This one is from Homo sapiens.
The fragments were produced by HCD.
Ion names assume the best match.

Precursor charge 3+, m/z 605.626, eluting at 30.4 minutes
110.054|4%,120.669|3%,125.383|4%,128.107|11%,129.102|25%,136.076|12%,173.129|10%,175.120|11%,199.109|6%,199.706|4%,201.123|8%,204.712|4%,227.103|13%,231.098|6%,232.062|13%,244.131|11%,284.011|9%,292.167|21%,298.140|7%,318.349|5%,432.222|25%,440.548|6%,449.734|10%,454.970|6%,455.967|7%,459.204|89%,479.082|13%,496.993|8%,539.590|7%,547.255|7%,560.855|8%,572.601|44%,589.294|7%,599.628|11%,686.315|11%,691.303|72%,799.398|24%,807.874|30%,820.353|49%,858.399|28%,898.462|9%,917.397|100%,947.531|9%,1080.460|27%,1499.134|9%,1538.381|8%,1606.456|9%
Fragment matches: 175.120 is y1 +R, 432.222 is y3 +QE, 547.255 is y4 +D, 691.303 is y6 +GS, 820.353 is y7 +E, 917.397 is y8 +P, 459.204 is y8++, 1080.460 is y9 +Y, 686.315 is y11++ +YK, 807.874 is y13++ +DK, 858.399 is y14++ +T, 572.601 is y14+++, 201.123 is b2 +VT, 898.462 is b7, 449.734 is b7++, 298.140 is b3-H2O, 589.294 is b5-H2O, 173.129 is a2, 599.628 is parent-H2O+++, 199.109 is internal PE-CO, 227.103 is internal PE, 244.131 is internal DK, 292.167 is internal KY, 136.076 is Imm-Y
Top hit: VTDKYKYPEGSDQER, probability 0.99
Monoisotopic mass: 1813.8483 Da
Explained intensity: 75%
Organism: Homo sapiens